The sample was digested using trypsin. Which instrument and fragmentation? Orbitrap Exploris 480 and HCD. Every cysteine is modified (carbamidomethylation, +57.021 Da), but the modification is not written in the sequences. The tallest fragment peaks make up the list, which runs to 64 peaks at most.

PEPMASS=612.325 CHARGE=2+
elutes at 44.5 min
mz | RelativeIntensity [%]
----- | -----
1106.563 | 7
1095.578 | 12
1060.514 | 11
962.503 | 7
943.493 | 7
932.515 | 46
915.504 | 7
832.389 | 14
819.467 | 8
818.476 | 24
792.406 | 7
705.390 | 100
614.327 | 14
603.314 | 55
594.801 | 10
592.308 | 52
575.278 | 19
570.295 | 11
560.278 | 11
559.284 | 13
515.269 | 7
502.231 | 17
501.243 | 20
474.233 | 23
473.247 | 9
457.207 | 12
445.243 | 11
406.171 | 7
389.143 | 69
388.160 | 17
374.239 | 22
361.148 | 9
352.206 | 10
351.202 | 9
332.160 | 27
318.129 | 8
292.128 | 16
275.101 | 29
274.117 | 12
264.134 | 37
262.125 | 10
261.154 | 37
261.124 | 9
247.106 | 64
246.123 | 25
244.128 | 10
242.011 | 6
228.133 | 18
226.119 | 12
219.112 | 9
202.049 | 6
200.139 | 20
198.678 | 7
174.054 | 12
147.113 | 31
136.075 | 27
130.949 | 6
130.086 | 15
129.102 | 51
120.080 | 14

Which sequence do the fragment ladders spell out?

The precursor at m/z 612.325, charge 2+, has a neutral mass of 1222.635 Da.

y series (read from the C-terminus; start 19.018, water plus a proton):
y1 147.113: +128.095 = K
y2 261.154: +114.041 = N
y3 374.239: +113.085 = L/I
y(n) 592.308: +218.069 = possibly A + M(+15.99), or M + S (order not shown)
y(n) 705.390: +113.082 = L/I
y(n) 818.476: +113.086 = L/I
y(n) 932.515: +114.039 = N
y(n) 1095.578: +163.063 = Y
Delta mass, final y ion to intact peptide (MH+): 128.06 = Q

Here is the b series, read from the N-terminus and starting from a proton (1.007):
b2 292.128: +291.121 = possibly Q + Y (order not shown)
b3 406.171: +114.043 = N

What the steps support is QYNLL[218.069]LNK; they leave the rest open. I and L are not distinguished.

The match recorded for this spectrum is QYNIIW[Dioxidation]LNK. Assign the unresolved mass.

W[Dioxidation] accounts for the 218.069 gap (calc. 218.069).
Whole peptide: calculated 1222.635 Da, measured 1222.635.

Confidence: 90%
Ion assignments: 129.102: y1-H2O; 130.086: y1-NH3; 136.075: Y immonium; 147.113: y1; 200.139: int NI-CO; 228.133: int NI; 244.128: y2-NH3; 261.154: y2; 264.134: a2; 274.117: b2-H2O; 275.101: b2-NH3; 292.128: b2; 332.160: int IW[Dioxidation]; 374.239: y3; 388.160: b3-H2O; 389.143: b3-NH3; 406.171: b3; 445.243: int IIW[Dioxidation]; 501.243: b4-H2O; 502.231: b4-NH3; 559.284: int NIIW[Dioxidation]; 575.278: y4-NH3; 592.308: y4; 603.314: parent-H2O^2; 614.327: b5-H2O; 705.390: y5; 818.476: y6; 832.389: b6-H2O; 932.515: y7; 1060.514: b8-NH3; 1095.578: y8